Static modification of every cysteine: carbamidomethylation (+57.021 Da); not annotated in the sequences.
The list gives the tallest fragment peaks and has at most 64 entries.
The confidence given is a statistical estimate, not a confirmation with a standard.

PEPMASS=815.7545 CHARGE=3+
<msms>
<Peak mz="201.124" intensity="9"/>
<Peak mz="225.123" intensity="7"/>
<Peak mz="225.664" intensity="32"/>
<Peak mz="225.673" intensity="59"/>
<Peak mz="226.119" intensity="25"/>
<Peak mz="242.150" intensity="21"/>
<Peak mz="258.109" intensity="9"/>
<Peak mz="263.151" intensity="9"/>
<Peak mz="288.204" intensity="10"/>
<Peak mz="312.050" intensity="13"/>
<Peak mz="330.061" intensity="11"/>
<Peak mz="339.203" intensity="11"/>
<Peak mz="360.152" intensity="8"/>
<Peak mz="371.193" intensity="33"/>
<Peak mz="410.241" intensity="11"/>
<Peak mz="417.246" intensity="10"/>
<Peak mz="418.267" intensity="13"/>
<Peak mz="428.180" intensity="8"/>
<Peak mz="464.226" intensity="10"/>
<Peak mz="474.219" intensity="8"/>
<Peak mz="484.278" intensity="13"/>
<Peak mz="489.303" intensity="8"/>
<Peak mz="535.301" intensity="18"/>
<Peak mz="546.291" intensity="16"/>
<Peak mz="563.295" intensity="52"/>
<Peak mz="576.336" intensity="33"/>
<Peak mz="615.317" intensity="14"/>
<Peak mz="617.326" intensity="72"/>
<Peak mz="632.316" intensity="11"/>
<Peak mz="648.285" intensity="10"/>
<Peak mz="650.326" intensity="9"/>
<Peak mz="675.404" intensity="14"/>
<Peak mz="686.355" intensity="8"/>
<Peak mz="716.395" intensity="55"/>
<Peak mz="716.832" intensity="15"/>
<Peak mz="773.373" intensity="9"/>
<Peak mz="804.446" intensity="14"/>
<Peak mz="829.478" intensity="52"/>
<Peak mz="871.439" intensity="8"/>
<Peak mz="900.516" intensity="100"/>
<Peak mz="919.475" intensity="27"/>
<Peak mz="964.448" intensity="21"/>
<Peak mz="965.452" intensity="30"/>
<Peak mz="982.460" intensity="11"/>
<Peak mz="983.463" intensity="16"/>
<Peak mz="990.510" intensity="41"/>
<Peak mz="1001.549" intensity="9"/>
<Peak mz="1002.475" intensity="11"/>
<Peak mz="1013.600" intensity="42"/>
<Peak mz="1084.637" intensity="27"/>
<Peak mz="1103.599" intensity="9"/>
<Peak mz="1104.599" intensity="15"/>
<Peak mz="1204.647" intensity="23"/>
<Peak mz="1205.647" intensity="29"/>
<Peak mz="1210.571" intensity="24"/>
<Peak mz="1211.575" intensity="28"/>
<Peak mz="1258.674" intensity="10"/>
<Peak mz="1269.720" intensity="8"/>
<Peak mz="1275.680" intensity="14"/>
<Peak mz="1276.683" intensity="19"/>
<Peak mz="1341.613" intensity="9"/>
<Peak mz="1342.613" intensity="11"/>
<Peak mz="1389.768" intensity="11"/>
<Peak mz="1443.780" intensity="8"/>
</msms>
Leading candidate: IQELMAQGMSSGQAIALVAEELR, probability 0.99
Modified residues: none
Molecular formula: C103H177N29O35S2
Theoretical neutral mass: 2444.2403 Da
Error: +0.5 ppm
Cleavages seen: 17 of 22
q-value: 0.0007
Neutral mass: 2444.242 Da
Ions assigned: 900.52 is y8+, 617.33 is y5+, 716.40 is y6+, 829.48 is y7+, 1013.60 is y9+, 371.19 is b3+, 1084.64 is y10+, 242.15 is b2+, 546.29 is y4+, 615.32 is b5+, 484.28 is b4+, 1002.48 is b9+, 417.25 is y3+, 288.20 is y2+, 686.36 is b6+, 871.44 is b8+, 1269.72 is y12+, 360.15 is SSGQ internal, 1443.78 is y14+, 225.12 is b2-NH3+

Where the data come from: Digestion was done with trypsin. MS/MS on Orbitrap Exploris 480, fragmentation by HCD.